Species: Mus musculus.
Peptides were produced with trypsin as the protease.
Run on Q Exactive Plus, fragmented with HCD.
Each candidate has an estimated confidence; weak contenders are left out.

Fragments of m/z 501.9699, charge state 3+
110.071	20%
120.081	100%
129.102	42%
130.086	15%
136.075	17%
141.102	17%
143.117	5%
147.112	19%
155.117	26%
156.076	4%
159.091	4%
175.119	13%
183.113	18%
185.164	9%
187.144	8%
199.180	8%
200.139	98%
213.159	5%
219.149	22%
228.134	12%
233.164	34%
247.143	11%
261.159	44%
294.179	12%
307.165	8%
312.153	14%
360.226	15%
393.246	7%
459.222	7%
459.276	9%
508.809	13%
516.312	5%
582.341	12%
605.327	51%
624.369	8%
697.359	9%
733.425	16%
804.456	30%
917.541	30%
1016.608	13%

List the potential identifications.
NILFVIAKPDVFK
Match confidence: firm, 99%

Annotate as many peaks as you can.
120.081 -> imm F | 200.139 -> a2 | 605.327 -> y5 | 261.159 -> int LF | 129.102 -> y1-H2O | 233.164 -> int LF-CO | 917.541 -> y8 | 804.456 -> y7 | 219.149 -> int FV-CO | 147.112 -> y1 | 733.425 -> y6 | 360.226 -> int LFV | 130.086 -> y1-NH3 | 312.153 -> int PDV | 508.809 -> y9++ | 1016.608 -> y9 | 294.179 -> y2 | 228.134 -> b2 | 582.341 -> y10++ | 247.143 -> int FV | 459.276 -> y8++ | 185.164 -> int VI-CO | 459.222 -> int PDVF | 393.246 -> y3 | 213.159 -> int VI

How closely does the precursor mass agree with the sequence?
m/z (calc) = 501.9693; error = +1.2 ppm.

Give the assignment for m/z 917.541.
m/z 917.541 is due to y8, that is, the last 8 residues (IAKPDVFK), charge 1+.

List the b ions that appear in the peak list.
b2.

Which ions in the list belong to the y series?
y1, y2, y3, y5, y6, y7, y8, y9 and y10.